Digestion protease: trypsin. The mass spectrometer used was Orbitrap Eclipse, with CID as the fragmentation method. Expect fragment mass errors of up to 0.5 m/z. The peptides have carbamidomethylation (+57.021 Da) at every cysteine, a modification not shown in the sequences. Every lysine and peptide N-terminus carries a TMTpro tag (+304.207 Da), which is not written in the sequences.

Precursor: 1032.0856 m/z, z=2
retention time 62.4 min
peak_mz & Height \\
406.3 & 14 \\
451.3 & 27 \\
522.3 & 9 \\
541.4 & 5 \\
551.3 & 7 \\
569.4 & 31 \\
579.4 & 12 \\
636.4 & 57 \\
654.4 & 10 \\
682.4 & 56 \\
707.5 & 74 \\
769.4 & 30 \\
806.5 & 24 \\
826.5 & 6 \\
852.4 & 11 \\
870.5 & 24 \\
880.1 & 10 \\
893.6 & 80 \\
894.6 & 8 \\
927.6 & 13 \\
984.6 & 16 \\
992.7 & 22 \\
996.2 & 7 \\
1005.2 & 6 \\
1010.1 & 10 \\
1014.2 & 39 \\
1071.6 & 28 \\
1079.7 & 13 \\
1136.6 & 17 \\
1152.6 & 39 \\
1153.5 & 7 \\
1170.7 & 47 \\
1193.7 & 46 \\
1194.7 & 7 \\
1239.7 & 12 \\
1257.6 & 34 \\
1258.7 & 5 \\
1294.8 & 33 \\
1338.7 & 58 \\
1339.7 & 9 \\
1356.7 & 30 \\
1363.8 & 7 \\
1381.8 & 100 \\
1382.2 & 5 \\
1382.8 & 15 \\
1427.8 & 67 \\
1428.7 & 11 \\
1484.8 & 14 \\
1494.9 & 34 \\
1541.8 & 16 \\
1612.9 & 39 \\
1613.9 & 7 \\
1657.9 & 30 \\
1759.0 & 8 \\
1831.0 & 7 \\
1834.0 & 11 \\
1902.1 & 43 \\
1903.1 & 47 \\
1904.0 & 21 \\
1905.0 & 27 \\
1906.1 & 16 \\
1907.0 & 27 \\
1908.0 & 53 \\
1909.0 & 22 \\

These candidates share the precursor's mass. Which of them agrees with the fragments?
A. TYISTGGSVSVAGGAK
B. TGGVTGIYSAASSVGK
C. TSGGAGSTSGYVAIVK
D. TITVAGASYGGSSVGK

Option A: TYISTGGSVSVAGGAK.

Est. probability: 99%
Peak labels: 406.3 (b1); 451.3 (y1); 522.3 (y2); 541.4 (a2); 551.3 (b2-H2O); 569.4 (b2); 579.4 (y3); 636.4 (y4); 654.4 (a3); 682.4 (b3); 707.5 (y5); 769.4 (b4); 806.5 (y6); 852.4 (b5-H2O); 870.5 (b5); 893.6 (y7); 894.6 (y7 M+1); 927.6 (b6); 984.6 (b7); 992.7 (y8); 1071.6 (b8); 1079.7 (y9); 1136.6 (y10); 1152.6 (b9-H2O); 1153.5 (b9-H2O M+1); 1170.7 (b9); 1193.7 (y11); 1194.7 (y11 M+1); 1239.7 (b10-H2O); 1257.6 (b10); 1258.7 (b10 M+1); 1294.8 (y12); 1338.7 (b11-H2O); 1339.7 (b11-H2O M+1); 1356.7 (b11); 1363.8 (y13-H2O); 1381.8 (y13); 1427.8 (b12); 1428.7 (b12 M+1); 1484.8 (b13); 1494.9 (y14); 1541.8 (b14); 1612.9 (b15); 1613.9 (b15 M+1); 1657.9 (y15)